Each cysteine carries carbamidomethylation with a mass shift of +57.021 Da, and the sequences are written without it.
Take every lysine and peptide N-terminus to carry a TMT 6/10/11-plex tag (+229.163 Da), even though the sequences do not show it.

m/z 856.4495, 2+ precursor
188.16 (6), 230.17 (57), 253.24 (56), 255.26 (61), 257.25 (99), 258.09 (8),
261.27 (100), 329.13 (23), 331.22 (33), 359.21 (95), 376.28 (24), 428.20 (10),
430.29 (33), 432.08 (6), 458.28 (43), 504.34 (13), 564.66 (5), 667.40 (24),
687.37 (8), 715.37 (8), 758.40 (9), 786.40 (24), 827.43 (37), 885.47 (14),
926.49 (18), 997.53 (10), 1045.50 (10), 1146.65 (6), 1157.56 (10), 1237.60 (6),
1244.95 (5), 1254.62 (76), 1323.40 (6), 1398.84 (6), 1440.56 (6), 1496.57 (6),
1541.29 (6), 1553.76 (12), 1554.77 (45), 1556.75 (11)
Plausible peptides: {"EVPCAVCYQK": "99%"}
Molecular formula: C69[13C]8H124N16[15N]2O21S2
Monoisotopic mass: 1710.8839 Da
Precursor error: +0.3 ppm
Share of listed intensity explained: 57%
Neutral mass: 1710.884 Da
Residues whose order the peaks leave open: none
Peak labels:
- 376.28: y1
- 504.34: y2
- 667.40: y3
- 827.43: y4
- 926.49: y5
- 997.53: y6
- 1157.56: y7
- 1254.62: y8
- 359.21: b1
- 458.28: b2
- 715.37: b4
- 786.40: b5
- 885.47: b6
- 1045.50: b7
- 1237.60: y8-NH3
- 331.22: a1
- 430.29: a2
- 687.37: a4
- 758.40: a5
- 258.09: internal PC
- 329.13: internal PCA
- 428.20: internal VPCA
- 230.17: whole tag

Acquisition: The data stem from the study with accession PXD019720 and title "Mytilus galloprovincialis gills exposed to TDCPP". Organism(s): Mytilus galloprovincialis. The sample: run type: fraction series; material: gills; mixed conditions: control, solvent control (acetone) and TDCPP 10 µg/L at 7 and 28 days; extract: high pH reversed-phase peptide fraction; fraction: fraction 4. Digested with trypsin. Analysis was carried out on LTQ Orbitrap Elite.